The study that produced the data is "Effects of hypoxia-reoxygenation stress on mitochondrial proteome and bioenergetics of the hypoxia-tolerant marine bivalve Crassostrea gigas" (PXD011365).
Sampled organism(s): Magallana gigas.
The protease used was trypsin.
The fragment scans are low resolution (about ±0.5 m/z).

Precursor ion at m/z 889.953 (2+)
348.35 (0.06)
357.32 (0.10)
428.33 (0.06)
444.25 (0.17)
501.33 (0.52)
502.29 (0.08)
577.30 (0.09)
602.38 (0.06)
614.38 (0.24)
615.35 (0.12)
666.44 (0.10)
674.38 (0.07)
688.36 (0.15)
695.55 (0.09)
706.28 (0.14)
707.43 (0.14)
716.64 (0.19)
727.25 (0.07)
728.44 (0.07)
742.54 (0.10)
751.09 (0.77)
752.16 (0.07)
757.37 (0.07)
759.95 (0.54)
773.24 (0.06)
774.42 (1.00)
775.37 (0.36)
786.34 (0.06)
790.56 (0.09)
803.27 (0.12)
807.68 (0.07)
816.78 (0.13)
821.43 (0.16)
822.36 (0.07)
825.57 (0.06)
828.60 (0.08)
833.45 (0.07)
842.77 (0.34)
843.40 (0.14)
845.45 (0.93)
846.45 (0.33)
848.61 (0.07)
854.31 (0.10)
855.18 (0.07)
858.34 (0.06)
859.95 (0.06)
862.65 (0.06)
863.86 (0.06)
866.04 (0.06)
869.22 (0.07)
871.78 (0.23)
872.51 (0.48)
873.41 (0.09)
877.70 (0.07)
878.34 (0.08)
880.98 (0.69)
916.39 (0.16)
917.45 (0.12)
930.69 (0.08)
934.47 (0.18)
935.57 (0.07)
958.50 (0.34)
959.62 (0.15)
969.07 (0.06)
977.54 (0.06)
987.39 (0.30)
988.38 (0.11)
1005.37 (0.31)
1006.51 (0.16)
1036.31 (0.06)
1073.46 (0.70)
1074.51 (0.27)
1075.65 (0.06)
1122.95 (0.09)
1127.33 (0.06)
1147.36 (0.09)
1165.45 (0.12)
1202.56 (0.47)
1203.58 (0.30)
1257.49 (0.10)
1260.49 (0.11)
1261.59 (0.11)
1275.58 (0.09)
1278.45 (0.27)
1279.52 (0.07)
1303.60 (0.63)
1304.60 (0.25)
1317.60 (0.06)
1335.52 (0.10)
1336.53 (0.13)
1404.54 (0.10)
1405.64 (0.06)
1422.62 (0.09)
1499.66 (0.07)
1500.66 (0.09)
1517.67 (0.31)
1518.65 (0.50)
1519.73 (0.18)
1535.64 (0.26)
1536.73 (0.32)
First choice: FLSQTEDLAC[Carbamidomethyl]LGSLPK, probability 99%
Molecular formula: C78H127N19O26S | Monoisotopic mass: 1777.8920 Da | Share of listed intensity explained: 70% | Bond coverage: 13 of 15 | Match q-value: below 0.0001 | Observed mass: 1777.891 Da | Order not fixed by the main ion series: F1-L2, P15-K16
Fragment ions: {"b3": 348.35, "y3": 357.32, "y4": 444.25, "y5": 501.33, "y5 M+1": 502.29, "b5": 577.30, "y6": 614.38, "y6 M+1": 615.35, "b6-H2O": 688.36, "b6": 706.28, "y13^2": 716.64, "y7-NH3": 757.37, "y14^2": 759.95, "y7": 774.42, "y7 M+1": 775.37, "b7-H2O": 803.27, "b7": 821.43, "b7 M+1": 822.36, "y8": 845.45, "y8 M+1": 846.45, "parent-H2O^2": 880.98, "b8-H2O": 916.39, "b8-H2O M+1": 917.45, "b8": 934.47, "b8 M+1": 935.57, "y9": 958.50, "y9 M+1": 959.62, "a9": 977.54, "b9-H2O": 987.39, "b9": 1005.37, "b9 M+1": 1006.51, "y10": 1073.46, "y10 M+1": 1074.51, "b10-H2O": 1147.36, "b10": 1165.45, "y11": 1202.56, "y11 M+1": 1203.58, "b11-H2O": 1260.49, "b11-H2O M+1": 1261.59, "b11": 1278.45, "b11 M+1": 1279.52, "y12": 1303.60, "y12 M+1": 1304.60, "b12-H2O": 1317.60, "b12": 1335.52, "b13-H2O": 1404.54, "b13": 1422.62, "y14-H2O": 1500.66, "b14-H2O": 1517.67, "y14": 1518.65, "y14 M+1": 1519.73, "b14": 1535.64}